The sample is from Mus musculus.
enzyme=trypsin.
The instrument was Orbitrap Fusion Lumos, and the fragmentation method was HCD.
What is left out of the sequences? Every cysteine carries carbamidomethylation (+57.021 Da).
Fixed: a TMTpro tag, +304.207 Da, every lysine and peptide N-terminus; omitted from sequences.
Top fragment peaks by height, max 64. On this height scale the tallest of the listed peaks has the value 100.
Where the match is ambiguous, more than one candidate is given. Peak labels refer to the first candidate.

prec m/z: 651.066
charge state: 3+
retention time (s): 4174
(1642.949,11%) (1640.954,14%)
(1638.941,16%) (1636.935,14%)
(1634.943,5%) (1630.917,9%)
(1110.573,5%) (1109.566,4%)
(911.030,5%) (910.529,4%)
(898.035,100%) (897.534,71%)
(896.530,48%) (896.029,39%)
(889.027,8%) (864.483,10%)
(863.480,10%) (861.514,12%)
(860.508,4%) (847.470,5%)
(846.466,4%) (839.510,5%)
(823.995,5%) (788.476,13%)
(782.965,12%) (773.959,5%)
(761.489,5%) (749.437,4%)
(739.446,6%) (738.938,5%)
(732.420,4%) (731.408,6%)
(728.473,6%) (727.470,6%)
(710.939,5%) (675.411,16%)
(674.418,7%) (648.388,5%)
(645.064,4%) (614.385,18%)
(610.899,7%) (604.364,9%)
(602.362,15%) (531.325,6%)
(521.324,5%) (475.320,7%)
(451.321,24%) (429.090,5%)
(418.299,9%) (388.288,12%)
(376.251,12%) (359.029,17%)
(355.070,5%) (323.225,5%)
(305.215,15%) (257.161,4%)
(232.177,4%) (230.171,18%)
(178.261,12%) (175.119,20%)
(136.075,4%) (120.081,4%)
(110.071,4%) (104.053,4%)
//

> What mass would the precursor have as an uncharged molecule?
The calculation (m/z − 1.00728) × 3 returns 1950.176 Da.

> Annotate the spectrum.
175.119	y1 +R
531.325	y5
602.362	y6 +A
731.408	y7 +E
674.418	y10²⁺ +ALK
738.938	y11²⁺ +E
376.251	b1 +A
475.320	b2 +V
604.364	b3 +E
788.476	b5 +AL
610.899	b6²⁺ +K
710.939	b8²⁺ +EA
739.446	b9²⁺ +G
782.965	b10²⁺ +S
839.510	b11²⁺ +I
257.161	y2-NH3
773.959	b10-H2O²⁺
645.064	precursor-H2O³⁺
305.215	intact tag

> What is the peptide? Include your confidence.
AVEALKEAGSIVR
Probability correct: 99%
Apparently also in the isolation window: ITETNMNIIYK, 3+, precursor 650.04. Ions: y1 451.321, y2 614.385, b3 648.388, y3 727.470, b4 749.437, b5 863.480